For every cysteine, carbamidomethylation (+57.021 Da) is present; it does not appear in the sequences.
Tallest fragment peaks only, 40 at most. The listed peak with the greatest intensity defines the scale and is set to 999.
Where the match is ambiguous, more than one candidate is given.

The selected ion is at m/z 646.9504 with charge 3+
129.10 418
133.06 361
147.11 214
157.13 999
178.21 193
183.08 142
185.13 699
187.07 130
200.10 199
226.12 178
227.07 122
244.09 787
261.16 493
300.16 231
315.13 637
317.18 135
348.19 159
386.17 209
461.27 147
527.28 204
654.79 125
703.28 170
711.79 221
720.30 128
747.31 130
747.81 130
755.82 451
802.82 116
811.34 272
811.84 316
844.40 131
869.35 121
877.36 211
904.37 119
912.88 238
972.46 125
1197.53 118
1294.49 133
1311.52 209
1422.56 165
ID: unidentified
Precursor neutral mass: 1937.829 Da

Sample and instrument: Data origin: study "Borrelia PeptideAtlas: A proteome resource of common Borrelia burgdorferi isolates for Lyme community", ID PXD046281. The biological source of the sample is Borreliella burgdorferi. Recorded for this sample: run type: fraction series; strain: B31-5A4; extract: total proteome, high pH reversed-phase fractionation; fraction: fraction 7.